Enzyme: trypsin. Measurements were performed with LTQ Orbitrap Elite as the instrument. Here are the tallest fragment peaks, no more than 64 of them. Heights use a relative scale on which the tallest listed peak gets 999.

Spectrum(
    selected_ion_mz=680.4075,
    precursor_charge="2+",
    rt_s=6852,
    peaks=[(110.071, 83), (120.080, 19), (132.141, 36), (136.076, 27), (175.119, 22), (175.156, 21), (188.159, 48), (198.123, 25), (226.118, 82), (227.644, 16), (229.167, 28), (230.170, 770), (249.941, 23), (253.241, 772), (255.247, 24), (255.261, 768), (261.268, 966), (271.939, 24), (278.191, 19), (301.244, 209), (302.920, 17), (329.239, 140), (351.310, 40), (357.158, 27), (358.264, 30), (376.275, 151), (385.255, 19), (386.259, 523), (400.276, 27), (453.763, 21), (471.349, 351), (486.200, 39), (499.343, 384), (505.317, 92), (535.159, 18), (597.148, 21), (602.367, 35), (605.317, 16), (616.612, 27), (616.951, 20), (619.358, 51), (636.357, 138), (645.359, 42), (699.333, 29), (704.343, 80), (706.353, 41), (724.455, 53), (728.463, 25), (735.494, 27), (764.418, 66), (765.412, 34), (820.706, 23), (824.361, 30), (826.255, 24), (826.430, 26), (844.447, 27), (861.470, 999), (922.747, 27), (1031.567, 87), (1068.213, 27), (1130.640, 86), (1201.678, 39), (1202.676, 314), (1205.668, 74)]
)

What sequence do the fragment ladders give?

Neutral precursor mass: 1358.800 Da, from m/z 680.4075 at charge 2+.

Reading the y ions from the C-terminus, with water plus a proton (19.018) as the start:
y1 376.275: +357.257 = K(+229.16)
y2 505.317: +129.042 = E
y3 636.357: +131.040 = M
y4 764.418: +128.061 = Q
y5 861.470: +97.052 = P
y7 1031.567: +170.097 = a gap consistent with A + V, or G + L/I
Mass difference, last y ion to MH+: 328.24 = V with the terminal +229.16

b fragments, read from the N-terminus, starting with one proton (1.007):
b1 329.239: +328.232 = V with the terminal +229.16
b2 386.259: +57.020 = G
b3 499.343: +113.084 = L/I
b5 724.455: +225.112 = a gap consistent with P + Q
What remains between the final b ion and the whole peptide (MH+, less water)? 617.34 = an unresolved gap

This spectrum was matched to (tmt)-VGIPQMEK(tmt), which has a computed mass of 1358.800 Da. The masses do not tell L from I, so that choice is not read from the ladders.

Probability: 0.99
Annotation:
  230.170 tag ion
  301.244 a1
  329.239 b1
  357.158 int PQM
  358.264 a2
  376.275 y1
  386.259 b2
  471.349 a3
  486.200 int PQME
  499.343 b3
  505.317 y2
  636.357 y3
  724.455 b5
  764.418 y4
  844.447 y5-NH3
  861.470 y5
  1031.567 y7